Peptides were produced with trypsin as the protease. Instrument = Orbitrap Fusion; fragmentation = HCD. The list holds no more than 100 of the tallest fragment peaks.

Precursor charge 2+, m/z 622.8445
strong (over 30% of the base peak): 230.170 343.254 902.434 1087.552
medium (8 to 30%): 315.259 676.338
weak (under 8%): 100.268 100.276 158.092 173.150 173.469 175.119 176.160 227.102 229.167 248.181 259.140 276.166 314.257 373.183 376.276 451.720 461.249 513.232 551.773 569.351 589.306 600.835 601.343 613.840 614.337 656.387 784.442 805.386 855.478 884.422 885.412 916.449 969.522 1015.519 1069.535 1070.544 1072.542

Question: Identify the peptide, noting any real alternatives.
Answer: [TMT6plex]-IPESQANTR
Confidence in the match: near certain, 99%
Close rivals: none in contention

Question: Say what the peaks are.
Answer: 158.092 y1-NH3; 175.119 y1; 227.102 PE internal; 230.170 cleaved tag; 259.140 y2-NH3; 276.166 y2; 315.259 a1; 343.254 b1; 373.183 y3-NH3; 451.720 y8^2; 461.249 y4; 513.232 PESQA internal; 569.351 b3; 589.306 y5; 613.840 precursor-H2O^2; 614.337 precursor-NH3^2; 656.387 b4; 676.338 y6; 784.442 b5; 805.386 y7; 855.478 b6; 884.422 y8-H2O; 885.412 y8-NH3; 902.434 y8; 969.522 b7

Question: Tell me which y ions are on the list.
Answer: y1, y2, y4, y5, y6, y7 and y8.

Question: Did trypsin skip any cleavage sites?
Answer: Zero missed sites.

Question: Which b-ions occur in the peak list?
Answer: b1, b3, b4, b5, b6 and b7.

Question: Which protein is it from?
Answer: Nucleotide-diphospho-sugar transferase domain-containing protein (CHLRE_11g480851v5, A0A2K3D8Q7), residues 265 to 273.